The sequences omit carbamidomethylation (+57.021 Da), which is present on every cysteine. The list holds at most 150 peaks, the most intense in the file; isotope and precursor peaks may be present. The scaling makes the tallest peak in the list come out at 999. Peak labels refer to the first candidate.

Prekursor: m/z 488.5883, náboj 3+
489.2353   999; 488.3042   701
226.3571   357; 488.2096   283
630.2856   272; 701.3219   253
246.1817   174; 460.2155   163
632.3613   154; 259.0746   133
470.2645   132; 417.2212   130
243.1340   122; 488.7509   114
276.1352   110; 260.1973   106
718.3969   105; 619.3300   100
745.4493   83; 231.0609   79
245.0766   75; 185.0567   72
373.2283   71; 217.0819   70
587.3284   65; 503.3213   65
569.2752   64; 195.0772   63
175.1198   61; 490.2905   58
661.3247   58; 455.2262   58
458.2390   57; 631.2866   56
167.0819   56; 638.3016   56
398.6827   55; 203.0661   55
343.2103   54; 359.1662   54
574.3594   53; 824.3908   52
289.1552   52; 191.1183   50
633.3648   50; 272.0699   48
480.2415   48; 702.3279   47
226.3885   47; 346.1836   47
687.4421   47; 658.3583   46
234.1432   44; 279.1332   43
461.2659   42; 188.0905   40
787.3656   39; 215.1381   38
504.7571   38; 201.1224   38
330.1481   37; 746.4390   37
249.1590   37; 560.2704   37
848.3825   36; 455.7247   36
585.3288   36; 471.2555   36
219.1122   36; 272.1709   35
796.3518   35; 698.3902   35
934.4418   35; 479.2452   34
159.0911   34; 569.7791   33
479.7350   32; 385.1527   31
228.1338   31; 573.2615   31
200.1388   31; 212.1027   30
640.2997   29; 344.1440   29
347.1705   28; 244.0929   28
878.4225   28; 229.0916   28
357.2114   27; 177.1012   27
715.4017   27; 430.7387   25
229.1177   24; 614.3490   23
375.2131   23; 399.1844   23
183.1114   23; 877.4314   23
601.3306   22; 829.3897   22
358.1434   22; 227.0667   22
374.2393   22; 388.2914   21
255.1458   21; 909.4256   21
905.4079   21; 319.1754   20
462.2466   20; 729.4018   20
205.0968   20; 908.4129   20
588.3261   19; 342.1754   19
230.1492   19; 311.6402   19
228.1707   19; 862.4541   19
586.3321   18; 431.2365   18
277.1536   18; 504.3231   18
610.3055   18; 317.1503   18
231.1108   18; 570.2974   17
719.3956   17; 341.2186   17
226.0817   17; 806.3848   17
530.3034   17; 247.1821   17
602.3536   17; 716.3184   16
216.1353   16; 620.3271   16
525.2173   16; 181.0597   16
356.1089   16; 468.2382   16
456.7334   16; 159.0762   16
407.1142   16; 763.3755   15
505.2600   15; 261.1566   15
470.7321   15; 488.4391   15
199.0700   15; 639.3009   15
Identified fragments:
y1 +R	175.1198
y3 +GN	346.1836
y4 +A	417.2212
y5 +L	530.3034
y6 +G	587.3284
y7 +A	658.3583
y8 +A	729.4018
y10++ +LP	470.2645
b5	525.2173
b6 +L	638.3016
b8 +PA	806.3848
b9 +A	877.4314
b10 +G	934.4418
y6-NH3	570.2974
a6	610.3055
imm W	159.0911
y6 isotope	588.3261
b6 isotope	639.3009
Interpretation: GSGHWLPAAGLAGNR
Estimated confidence: strong
Mods: none
Chemical formula: C64H98N22O18
Precursor error: +0.1 ppm
Explained intensity: 9%
Bond coverage: 9 of 14
Source protein: Inactive tyrosine-protein kinase PRAG1 (PRAG1, Q86YV5)
Species: Homo sapiens
Order not shown by the fragments: G1-W5, G13-N14

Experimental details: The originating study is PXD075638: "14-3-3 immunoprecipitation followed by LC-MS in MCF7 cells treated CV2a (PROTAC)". Sample from Homo sapiens. Conditions of this sample: strain: MCF7; material: cells; extract: pan-14-3-3 immunoprecipitation. enzyme=trypsin. Spectra were acquired by HCD fragmentation; the instrument was Orbitrap Exploris 480.